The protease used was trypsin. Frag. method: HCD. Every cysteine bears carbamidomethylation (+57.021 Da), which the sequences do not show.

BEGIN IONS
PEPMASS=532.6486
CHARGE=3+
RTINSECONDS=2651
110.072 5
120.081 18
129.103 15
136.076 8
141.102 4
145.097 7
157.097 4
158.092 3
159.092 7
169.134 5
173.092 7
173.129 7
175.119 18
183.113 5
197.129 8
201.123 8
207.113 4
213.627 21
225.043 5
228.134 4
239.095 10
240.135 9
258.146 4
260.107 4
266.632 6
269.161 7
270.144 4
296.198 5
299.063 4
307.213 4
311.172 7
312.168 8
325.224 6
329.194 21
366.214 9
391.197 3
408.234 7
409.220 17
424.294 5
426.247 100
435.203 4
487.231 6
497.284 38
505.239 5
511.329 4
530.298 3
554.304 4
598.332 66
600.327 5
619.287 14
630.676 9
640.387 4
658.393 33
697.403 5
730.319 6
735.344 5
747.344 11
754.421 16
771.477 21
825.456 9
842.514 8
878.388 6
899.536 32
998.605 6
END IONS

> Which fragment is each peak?
175.119: y1 +R
329.194: y3 +PG
426.247: y4 +P
213.627: y4^2
497.284: y5 +A
598.332: y6 +T
697.403: y7 +V
754.421: y8 +G
825.456: y9 +A
325.224: b3 +KPV
424.294: b4 +V
511.329: b5 +S
658.393: b6 +F
771.477: b7 +I
842.514: b8 +A
899.536: b9 +G
998.605: b10 +V
158.092: y1-NH3
312.168: y3-NH3
408.234: y4-H2O
409.220: y4-NH3
307.213: b3-H2O
640.387: b6-H2O
129.103: internal GV-CO
145.097: internal TA-CO
157.097: internal GV
169.134: internal PV-CO
173.092: internal TA
173.129: internal VT-CO
183.113: internal VT-H2O
197.129: internal PV
201.123: internal VT
228.134: internal AGV
240.135: internal GVT-H2O
258.146: internal GVT
270.144: internal TAP
296.198: internal PVV
530.298: internal PVVSF
120.081: immonium F

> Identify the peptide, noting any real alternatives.
KPVVSFIAGVTAPPGR [99%]